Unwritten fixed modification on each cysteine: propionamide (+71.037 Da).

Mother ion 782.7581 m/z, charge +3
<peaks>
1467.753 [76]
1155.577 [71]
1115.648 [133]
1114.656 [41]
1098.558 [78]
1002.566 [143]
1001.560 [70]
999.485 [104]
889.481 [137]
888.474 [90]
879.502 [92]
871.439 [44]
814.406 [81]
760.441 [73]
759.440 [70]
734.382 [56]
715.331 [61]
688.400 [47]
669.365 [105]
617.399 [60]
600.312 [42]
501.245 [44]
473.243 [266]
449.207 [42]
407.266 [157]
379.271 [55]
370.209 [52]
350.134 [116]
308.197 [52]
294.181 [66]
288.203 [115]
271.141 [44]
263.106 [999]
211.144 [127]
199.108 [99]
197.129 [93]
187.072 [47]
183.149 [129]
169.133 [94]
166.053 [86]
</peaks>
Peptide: YSHLVDVGQVGVNVPIPVPLPM[+15.9949] [99%]
Mods: oxidation on M22
Explained intensity: 73%
Backbone bonds with an ion: 13 of 21
Species: Bos taurus
Termini: one end was not made by the enzyme
Identified fragments:
<peaks>
1467.753 [76] (b14+)
1155.577 [71] (b11+)
1115.648 [133] (n/a)
1114.656 [41] (n/a)
1098.558 [78] (b10+)
1002.566 [143] (n/a)
1001.560 [70] (n/a)
999.485 [104] (b9+)
889.481 [137] (n/a)
888.474 [90] (n/a)
879.502 [92] (y8+)
871.439 [44] (b8+)
814.406 [81] (b7+)
760.441 [73] (n/a)
759.440 [70] (n/a)
734.382 [56] (b14++)
715.331 [61] (b6+)
688.400 [47] (n/a)
669.365 [105] (y6+)
617.399 [60] (PIPVPL internal)
600.312 [42] (b5+)
501.245 [44] (b4+)
473.243 [266] (y4+)
449.207 [42] (n/a)
407.266 [157] (VPIP internal)
379.271 [55] (n/a)
370.209 [52] (VGVN internal)
350.134 [116] (n/a)
308.197 [52] (PIP internal)
294.181 [66] (PVP internal)
288.203 [115] (n/a)
271.141 [44] (GVN internal)
263.106 [999] (y2+)
211.144 [127] (PI internal)
199.108 [99] (y2-CH4SO+)
197.129 [93] (VP internal)
187.072 [47] (n/a)
183.149 [129] (PI-CO internal)
169.133 [94] (VP-CO internal)
166.053 [86] (y1+)
</peaks>

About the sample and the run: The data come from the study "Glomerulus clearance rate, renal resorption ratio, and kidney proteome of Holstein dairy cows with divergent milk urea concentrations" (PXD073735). Sample from Bos taurus. Proteins were proteolysed with trypsin. Mass spectrometer used: Q Exactive HF.